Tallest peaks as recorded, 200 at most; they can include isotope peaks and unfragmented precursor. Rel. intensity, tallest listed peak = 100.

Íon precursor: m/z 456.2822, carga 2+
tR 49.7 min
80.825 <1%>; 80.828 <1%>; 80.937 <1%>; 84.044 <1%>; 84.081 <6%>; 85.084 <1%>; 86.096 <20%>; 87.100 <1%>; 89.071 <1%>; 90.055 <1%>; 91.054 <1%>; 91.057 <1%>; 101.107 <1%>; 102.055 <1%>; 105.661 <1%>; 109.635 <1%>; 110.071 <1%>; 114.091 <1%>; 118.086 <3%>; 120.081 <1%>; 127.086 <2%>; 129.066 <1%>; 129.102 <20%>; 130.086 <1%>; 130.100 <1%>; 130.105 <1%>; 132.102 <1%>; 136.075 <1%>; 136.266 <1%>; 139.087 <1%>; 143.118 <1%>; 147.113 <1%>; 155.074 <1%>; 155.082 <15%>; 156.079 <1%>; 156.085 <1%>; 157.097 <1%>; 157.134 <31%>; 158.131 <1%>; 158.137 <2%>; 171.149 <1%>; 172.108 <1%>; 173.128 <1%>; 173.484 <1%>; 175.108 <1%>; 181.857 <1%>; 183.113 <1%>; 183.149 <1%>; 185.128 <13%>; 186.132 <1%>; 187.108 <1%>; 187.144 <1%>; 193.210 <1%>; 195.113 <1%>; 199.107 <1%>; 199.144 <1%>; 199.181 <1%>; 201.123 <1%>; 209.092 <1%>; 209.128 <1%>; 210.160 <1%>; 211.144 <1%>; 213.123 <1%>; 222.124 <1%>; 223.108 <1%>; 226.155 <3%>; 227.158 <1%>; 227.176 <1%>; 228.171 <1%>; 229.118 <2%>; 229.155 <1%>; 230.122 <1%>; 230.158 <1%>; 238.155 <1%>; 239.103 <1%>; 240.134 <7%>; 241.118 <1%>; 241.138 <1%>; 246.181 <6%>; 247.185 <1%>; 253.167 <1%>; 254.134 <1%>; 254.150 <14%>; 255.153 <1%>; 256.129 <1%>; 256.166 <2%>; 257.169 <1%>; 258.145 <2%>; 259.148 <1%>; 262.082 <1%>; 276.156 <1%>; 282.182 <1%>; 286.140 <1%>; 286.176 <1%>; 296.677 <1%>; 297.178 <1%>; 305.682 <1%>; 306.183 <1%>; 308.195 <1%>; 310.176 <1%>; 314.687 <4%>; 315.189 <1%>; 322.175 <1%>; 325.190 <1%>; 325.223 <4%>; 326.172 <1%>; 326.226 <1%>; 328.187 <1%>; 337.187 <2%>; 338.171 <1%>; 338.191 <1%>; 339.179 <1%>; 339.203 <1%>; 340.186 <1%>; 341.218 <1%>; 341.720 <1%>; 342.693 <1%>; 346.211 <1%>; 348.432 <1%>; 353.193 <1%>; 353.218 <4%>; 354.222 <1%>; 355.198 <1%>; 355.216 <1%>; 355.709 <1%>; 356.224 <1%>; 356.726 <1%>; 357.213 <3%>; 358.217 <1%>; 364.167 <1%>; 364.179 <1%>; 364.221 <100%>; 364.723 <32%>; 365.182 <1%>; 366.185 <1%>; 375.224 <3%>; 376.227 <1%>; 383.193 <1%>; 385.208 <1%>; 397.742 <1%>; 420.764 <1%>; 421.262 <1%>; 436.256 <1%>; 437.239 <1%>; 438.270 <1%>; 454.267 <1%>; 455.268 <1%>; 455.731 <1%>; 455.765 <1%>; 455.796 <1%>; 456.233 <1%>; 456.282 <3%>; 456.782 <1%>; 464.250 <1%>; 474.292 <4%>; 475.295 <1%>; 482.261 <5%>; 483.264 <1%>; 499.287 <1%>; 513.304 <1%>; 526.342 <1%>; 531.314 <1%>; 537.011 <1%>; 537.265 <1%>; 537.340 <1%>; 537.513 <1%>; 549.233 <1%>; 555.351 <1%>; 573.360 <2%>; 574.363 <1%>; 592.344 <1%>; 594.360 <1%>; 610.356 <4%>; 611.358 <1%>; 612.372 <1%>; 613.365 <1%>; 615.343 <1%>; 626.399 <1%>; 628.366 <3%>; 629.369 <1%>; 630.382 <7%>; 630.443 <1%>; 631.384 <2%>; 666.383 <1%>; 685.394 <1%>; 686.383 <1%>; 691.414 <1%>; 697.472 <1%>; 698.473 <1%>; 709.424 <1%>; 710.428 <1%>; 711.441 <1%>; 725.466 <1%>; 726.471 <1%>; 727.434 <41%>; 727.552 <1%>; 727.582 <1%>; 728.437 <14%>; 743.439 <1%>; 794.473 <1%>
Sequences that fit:
  AIPGVVEKV | confident
Modified residues: none | Chemical formula: C42H74N10O12 | Calculated monoisotopic mass: 910.5488 Da | Precursor error: +1.2 ppm | Explained intensity: 89% | Cleavages seen: 8 of 8 | Protein match: Exosome RNA helicase MTR4 (MTREX, P42285) | Residues: 597-605 | Taxon: Homo sapiens | Measured neutral mass: 910.550 Da
Assignments: imm E-H2O = 84.044, imm K-NH3 = 84.081, imm K-NH3+i = 85.084, imm L/I = 86.096, imm L/I+i = 87.100, imm K = 101.107, imm E = 102.055, y1 = 118.086, internal-PG-CO = 127.086, internal-GV-CO = 129.102, internal-GV-CO+i = 130.105, internal-PG = 155.082, internal-PG+i = 156.085, internal-GV = 157.097, a2 = 157.134, a2+i = 158.137, internal-VV-CO = 171.149, internal-IP-CO = 183.149, b2 = 185.128, b2+i = 186.132, internal-VV = 199.144, internal-VE-CO = 201.123, internal-IP = 211.144, y2-H2O = 228.171, internal-VE = 229.118, y2-NH3 = 229.155, internal-VE+i = 230.122, y2-NH3+i = 230.158, internal-EK-H2O = 240.134, internal-EK-H2O+i = 241.138, y2 = 246.181, y2+i = 247.185, internal-PGV = 254.150, internal-PGV+i = 255.153, internal-GVV = 256.166, internal-GVV+i = 257.169, internal-EK = 258.145, internal-EK+i = 259.148, b3 = 282.182, internal-VVE-H2O = 310.176, internal-VVE = 328.187, b4 = 339.203, internal-PGVV = 353.218, internal-PGVV+i = 354.222, y7-H2O²⁺ = 355.216, y7-NH3²⁺ = 355.709, y3-H2O = 357.213, y3-H2O+i = 358.217, y7²⁺ = 364.221, y7²⁺+i = 364.723, y3 = 375.224, y3+i = 376.227, internal-GVVE = 385.208, b8²⁺ = 397.742, y8²⁺ = 420.764, y8²⁺+i = 421.262, b5 = 438.270, precursor²⁺ = 456.282, precursor²⁺+i = 456.782, y4 = 474.292, y4+i = 475.295, internal-PGVVE = 482.261, internal-PGVVE+i = 483.264, b6 = 537.340, y5-H2O = 555.351, y5 = 573.360, y5+i = 574.363, internal-PGVVEK = 610.356, internal-PGVVEK+i = 611.358, y6-H2O = 612.372, y6 = 630.382, y6+i = 631.384, b7 = 666.383, y7-H2O = 709.424, y7-H2O+i = 710.428, y7 = 727.434, y7+i = 728.437, b8 = 794.473

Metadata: The material is from Homo sapiens. HLA-I complexes from SK-N-MC/HLA-A*02:01 cells were immunoprecipitated (bb7.2 then w6/32) and acid-eluted. Peptides were fractionated on monolithic C18 RP-HPLC into pools, then analysed label-free on an Orbitrap Fusion. The sample: run type: fraction series; strain: SK-N-MC expressing HLA-A*02:01; material: cells; health: Ewing sarcoma; treatment: interferon gamma; dose: 100 IU/mL; time: 24 h; extract: HLA class I peptides (bb7.2 immunoprecipitation); fraction: 7. The spectra come from peptides that were not subjected to protease digestion. The instrument was Orbitrap Fusion, and the fragmentation method was HCD.